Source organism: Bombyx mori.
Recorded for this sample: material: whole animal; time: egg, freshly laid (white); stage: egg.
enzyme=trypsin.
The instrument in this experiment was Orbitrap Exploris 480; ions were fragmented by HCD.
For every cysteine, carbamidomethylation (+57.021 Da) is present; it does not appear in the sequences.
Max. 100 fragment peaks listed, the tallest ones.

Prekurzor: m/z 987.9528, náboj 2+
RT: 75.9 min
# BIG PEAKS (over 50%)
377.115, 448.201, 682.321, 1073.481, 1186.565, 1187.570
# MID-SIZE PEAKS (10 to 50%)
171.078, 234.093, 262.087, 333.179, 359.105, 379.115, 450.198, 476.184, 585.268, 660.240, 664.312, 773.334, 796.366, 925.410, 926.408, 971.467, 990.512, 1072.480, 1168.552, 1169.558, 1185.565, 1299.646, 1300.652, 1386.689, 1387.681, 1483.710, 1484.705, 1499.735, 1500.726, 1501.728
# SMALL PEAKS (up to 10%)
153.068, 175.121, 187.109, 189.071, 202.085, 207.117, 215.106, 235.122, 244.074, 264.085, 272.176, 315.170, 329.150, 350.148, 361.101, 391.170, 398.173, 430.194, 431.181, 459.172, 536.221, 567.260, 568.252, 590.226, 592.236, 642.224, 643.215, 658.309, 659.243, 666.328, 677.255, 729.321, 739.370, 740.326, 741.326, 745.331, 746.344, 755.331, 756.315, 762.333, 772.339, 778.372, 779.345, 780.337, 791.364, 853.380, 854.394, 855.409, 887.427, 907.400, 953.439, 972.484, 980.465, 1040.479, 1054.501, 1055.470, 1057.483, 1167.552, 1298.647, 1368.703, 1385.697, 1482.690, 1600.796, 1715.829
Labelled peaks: y3 +GEK at 333.179, y4 +S[+27.9949] at 448.201, y5 +H at 585.268, y6 +P at 682.321, y7 +N at 796.366, y8 +E at 925.410, y9 +F at 1072.480, y10 +I at 1185.565, y11 +I at 1298.647, y13 +NS at 1499.735, b2 +CT at 262.087, b3 +D at 377.115, b4 +V at 476.184, b5 +N at 590.226, b6 +S at 677.255, y3-H2O at 315.170, y4-H2O at 430.194, y4-NH3 at 431.181, y5-H2O at 567.260, y6-H2O at 664.312, y7-NH3 at 779.345, y8-H2O at 907.400, y10-H2O at 1167.552, y13-NH3 at 1482.690, b2-H2O at 244.074, b3-H2O at 359.105, b6-H2O at 659.243, b6-NH3 at 660.240, b7-H2O at 772.339, a2 at 234.093, DV-CO internal at 187.109, NS internal at 202.085, DV internal at 215.106, PH internal at 235.122, DVN internal at 329.150, PHS[+27.9949] internal at 350.148
Peptide call: CTDVNSIIFENPHS[+27.9949]GEK
Estimated confidence: 0.90
Not ruled out: n/a
PTMs: formylation on S14
Error: +6.1 ppm
Cleavages seen: 13 of 16
Order not shown by the fragments: C1-T2, G15-K17